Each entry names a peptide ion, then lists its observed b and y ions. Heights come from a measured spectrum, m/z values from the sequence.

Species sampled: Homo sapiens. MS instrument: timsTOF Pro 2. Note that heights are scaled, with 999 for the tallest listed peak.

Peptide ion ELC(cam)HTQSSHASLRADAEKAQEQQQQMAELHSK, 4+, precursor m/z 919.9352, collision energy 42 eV
371.204:622 y3
613.330:684 y5
641.271:438 b5
1071.525:438 y9
1080.453:415 b9
1111.024:999 b20^2
1151.490:415 b10
1431.663:69 b25^2
1456.685:377 y12

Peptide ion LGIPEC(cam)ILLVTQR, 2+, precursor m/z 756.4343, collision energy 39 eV
404.225:879 y3
503.294:686 y4
670.323:518 b6
729.462:999 y6
783.407:831 b7
842.546:253 y7
1002.576:951 y8
1228.672:686 y10

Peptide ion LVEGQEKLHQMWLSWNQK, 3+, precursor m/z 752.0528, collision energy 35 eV
213.160:258 b2
342.202:344 b3
399.224:389 b4
481.248:592 y7^2
527.282:230 b5
575.294:610 y4
581.814:307 b10^2
647.335:285 b11^2
656.325:335 b6
662.326:353 y5
679.327:262 y10^2
740.374:353 b12^2
775.410:416 y6
784.420:226 b7
796.916:41 b13^2
799.917:253 y12^2
840.432:330 b14^2
864.438:999 y13^2
897.504:163 b8
928.467:407 y14^2
956.978:633 y15^2
961.489:443 y7
990.493:312 b16^2
1021.499:339 y16^2
1034.563:280 b9
1054.523:330 b17^2
1071.033:520 y17^2
1092.530:280 y8
1220.588:497 y9
1357.647:212 y10

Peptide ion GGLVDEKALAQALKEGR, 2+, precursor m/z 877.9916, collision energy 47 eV
228.134:819 b3
361.183:781 y3
489.278:999 y4
571.272:858 b6
699.367:538 b7
770.404:768 b8
801.458:819 y7
872.495:615 y8
883.488:897 b9
985.579:563 y9
1056.616:973 y10
1082.584:819 b11
1153.621:833 b12

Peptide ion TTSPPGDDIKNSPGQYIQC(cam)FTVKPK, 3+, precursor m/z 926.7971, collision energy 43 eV
372.261:552 y3
642.344:842 y10^2
656.289:67 b7
719.445:716 y6
783.411:745 y13^2
829.886:708 b16^2
879.476:298 y7
884.400:999 b9
886.429:515 b17^2
1007.534:626 y8
1120.618:432 y9
1196.602:328 y21^2
1213.570:283 b12
1245.128:738 y22^2
1283.682:246 y10
1495.702:500 b15

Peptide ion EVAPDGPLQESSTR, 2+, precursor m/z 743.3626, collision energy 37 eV
229.118:375 b2
300.155:425 b3
450.231:749 y4
512.235:599 b5
569.257:591 b6
579.273:999 y5
666.309:250 b7
707.332:558 y6
779.393:241 b8
820.416:441 y7
917.469:658 y8
974.490:774 y9
1089.517:599 y10
1186.570:583 y11
1257.607:358 y12

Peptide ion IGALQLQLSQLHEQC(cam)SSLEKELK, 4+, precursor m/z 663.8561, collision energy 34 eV
242.150:457 b3
260.197:735 y2
355.234:171 b4
389.239:671 y3
483.293:685 b5
517.334:214 y4
547.282:614 y9^2
646.377:314 y5
716.401:478 b13^2
724.435:500 b7
744.362:649 y12^2
759.461:207 y6
800.904:464 y13^2
846.493:342 y7
864.933:635 y14^2
908.449:763 y15^2
933.525:557 y8
964.991:999 y16^2
1029.020:364 y17^2
1052.610:350 b10
1085.562:706 y18^2
1093.556:414 y9
1132.589:500 b20^2
1149.592:464 y19^2
1221.614:157 y10
1487.716:407 y12

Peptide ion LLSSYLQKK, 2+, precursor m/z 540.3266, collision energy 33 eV
227.175:415 b2
275.208:354 y2
314.207:253 b3
403.266:238 y3
516.350:999 y4
679.414:230 y5
766.446:622 y6
805.445:222 b7
853.478:701 y7
966.562:215 y8

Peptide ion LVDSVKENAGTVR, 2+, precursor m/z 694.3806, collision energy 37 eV
328.187:292 b3
415.219:752 b4
432.257:477 y4
503.294:460 y5
514.287:424 b5
617.337:557 y6
746.379:778 y7
771.425:654 b7
874.474:999 y8
885.468:371 b8
956.505:336 b9
973.543:362 y9
1060.575:292 y10
1175.601:566 y11
1213.642:380 b12

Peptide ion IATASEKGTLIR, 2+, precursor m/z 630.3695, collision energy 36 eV
286.176:333 b3
559.356:909 y5
573.288:263 b6
687.451:333 y6
701.383:371 b7
816.494:327 y7
903.526:999 y8
974.563:275 y9
1075.611:487 y10
1146.648:288 y11

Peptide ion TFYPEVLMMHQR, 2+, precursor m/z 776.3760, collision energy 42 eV
249.123:294 b2
412.187:251 b3
440.236:353 y3
571.277:326 y4
638.282:235 b5
702.317:251 y5
737.350:267 b6
815.401:411 y6
850.435:118 b7
914.470:310 y7
981.475:198 b8
1043.512:240 y8
1140.565:999 y9
1249.574:96 b10
1303.629:198 y10